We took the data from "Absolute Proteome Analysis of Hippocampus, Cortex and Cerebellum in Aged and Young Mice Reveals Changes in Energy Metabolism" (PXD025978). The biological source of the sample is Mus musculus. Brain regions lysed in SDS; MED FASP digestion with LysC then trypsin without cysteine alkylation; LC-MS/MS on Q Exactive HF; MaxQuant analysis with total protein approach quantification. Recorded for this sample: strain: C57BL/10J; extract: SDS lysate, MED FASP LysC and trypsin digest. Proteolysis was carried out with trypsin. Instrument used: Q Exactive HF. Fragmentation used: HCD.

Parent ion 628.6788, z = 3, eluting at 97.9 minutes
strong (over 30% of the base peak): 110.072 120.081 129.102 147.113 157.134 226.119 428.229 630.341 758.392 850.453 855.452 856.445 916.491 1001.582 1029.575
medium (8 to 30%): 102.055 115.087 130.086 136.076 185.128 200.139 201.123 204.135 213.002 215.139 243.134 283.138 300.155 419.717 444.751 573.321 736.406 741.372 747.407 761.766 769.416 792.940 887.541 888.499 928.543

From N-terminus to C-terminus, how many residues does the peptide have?
Number of residues: 17.

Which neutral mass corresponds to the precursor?
Subtract 1.00728 from the m/z and multiply the result by 3: 1883.015 Da.

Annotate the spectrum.
- 573.321: y5
- 630.341: y6
- 758.392: y7
- 855.452: y8
- 428.229: y8²⁺
- 792.940: y14²⁺
- 850.453: y15²⁺
- 185.128: b2
- 300.155: b3
- 769.416: b7
- 916.491: b8
- 1029.575: b9
- 741.372: y7-NH3
- 419.717: y8-NH3²⁺
- 157.134: a2
- 888.499: a8
- 1001.582: a9
- 226.119: int(PQ)
- 283.138: int(PQG)
- 102.055: Imm-E
- 120.081: Imm-F

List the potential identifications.
1. ALDLAREFLPQGPVAMR [99%]

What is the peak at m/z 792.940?
Ion: y14²⁺. m/z: 792.940. Corresponds to the last 14 residues (LAREFLPQGPVAMR), charge 2+.

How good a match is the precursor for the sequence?
The computed m/z is 628.6769; the error is therefore +3.1 ppm.

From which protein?
Methylglutaconyl-CoA hydratase, mitochondrial (Auh, Q9JLZ3), residues 246 to 262.